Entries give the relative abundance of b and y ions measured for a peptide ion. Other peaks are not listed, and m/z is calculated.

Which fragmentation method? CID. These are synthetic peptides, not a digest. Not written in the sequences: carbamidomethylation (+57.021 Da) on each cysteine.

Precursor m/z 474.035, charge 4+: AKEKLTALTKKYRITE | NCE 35
148.060 4 y1
153.097 1 b4+++
165.095 1 b3++
200.139 9 b2
224.474 1 b6+++
229.142 1 b4++
248.153 1 b7+++
249.108 3 y2
270.489 1 y6+++
285.684 16 b5++
285.848 16 b8+++
313.187 3 y7+++
319.531 1 b9+++
329.182 7 b3
336.208 8 b6++
341.182 3 y5++
371.727 8 b7++
384.564 7 y9+++
404.927 56 b11+++
405.229 56 y6++
408.243 7 y10+++
428.269 6 b8++
441.926 36 y11+++
457.277 19 b4
459.282 5 b12+++
469.277 1 y7++
478.792 1 b9++
479.621 1 y12+++
511.315 6 b13+++
518.293 7 y4
519.801 16 y8++
522.319 10 y13+++
542.840 9 b10++
565.333 64 y14+++
570.361 11 b5
576.343 43 y9++
582.693 26 b15+++
606.887 2 b11++
611.861 100 y10++
662.385 49 y11++
671.409 4 b6
681.357 47 y5
688.419 1 b12++
718.927 36 y12++
742.446 3 b7
766.470 1 b13++
782.975 3 y13++
809.452 15 y6
847.496 3 y14++
855.530 3 b8
873.535 1 b15++
911.543 1 y15++
937.547 1 y7
956.578 5 b9
1038.594 1 y8
1084.672 1 b10
1222.715 1 y10

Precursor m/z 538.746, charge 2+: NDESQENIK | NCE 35
230.077 39 b2
260.197 6 y2
316.174 2 y5++
359.120 45 b3
374.240 16 y3
424.211 8 y7++
446.152 20 b4
481.725 31 y8++
503.282 43 y4
574.210 9 b5
631.341 28 y5
703.253 8 b6
718.373 100 y6
817.296 9 b7
847.416 99 y7
930.380 28 b8
962.443 5 y8

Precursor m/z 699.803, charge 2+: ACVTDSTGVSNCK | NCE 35
232.075 16 b2
307.143 8 y2
331.143 15 b3
383.182 2 y7++
421.186 22 y3
432.191 11 b4
484.211 2 y9++
508.218 100 y4
547.218 15 b5
584.269 11 y11++
607.287 18 y5
634.250 16 b6
664.284 56 y12++
664.308 56 y6
735.298 7 b7
765.356 27 y7
792.319 6 b8
852.388 26 y8
891.388 50 b9
967.415 23 y9
978.420 17 b10
1068.463 62 y10
1092.463 4 b11
1167.531 33 y11
1252.493 16 b12

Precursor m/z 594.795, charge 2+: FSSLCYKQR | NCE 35
175.119 5 y1
235.108 7 b2
303.178 22 y2
322.140 4 b3
377.687 15 y5++
431.272 23 y3
434.229 21 y6++
435.224 3 b4
477.745 100 y7++
521.261 75 y8++
754.366 91 y5
758.318 3 b6
867.451 25 y6
886.413 5 b7
954.483 33 y7
1014.471 9 b8
1041.515 5 y8